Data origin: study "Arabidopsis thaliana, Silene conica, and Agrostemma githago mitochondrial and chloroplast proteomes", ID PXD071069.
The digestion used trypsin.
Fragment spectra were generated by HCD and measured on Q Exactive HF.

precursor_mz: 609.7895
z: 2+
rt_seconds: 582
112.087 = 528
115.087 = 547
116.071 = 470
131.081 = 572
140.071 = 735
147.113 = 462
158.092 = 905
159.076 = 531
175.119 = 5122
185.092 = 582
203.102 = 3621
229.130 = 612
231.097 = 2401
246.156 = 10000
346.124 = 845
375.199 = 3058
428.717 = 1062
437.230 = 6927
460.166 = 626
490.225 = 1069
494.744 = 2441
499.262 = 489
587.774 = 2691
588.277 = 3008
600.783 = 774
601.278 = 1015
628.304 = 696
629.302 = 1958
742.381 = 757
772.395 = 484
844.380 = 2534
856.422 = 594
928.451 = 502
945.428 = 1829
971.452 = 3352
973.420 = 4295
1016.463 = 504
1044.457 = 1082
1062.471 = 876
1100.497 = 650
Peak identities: 175.12 is y1 | 246.16 is y2 | 375.20 is y3 | 490.23 is y4 | 437.23 is y7^2+ | 494.74 is y8^2+ | 231.10 is b2 | 346.12 is b3 | 460.17 is b4 | 844.38 is b7 | 973.42 is b8 | 1044.46 is b9 | 158.09 is y1-NH3 | 229.13 is y2-NH3 | 629.30 is y5-NH3 | 742.38 is y6-NH3 | 856.42 is y7-NH3 | 428.72 is y7-NH3^2+ | 971.45 is y8-NH3 | 1100.50 is y9-NH3 | 203.10 is a2 | 945.43 is a8 | 1016.46 is a9 | 600.78 is prec-H2O^2+ | 601.28 is prec-NH3^2+ | 499.26 is int. DNIR | 112.09 is Imm-R-NH3
Putative peptide: TEDNIRDEAR
Confidence: 99%
Calculated mass: 1217.5636 Da; Error: +0.7 ppm; Measured neutral mass: 1217.564 Da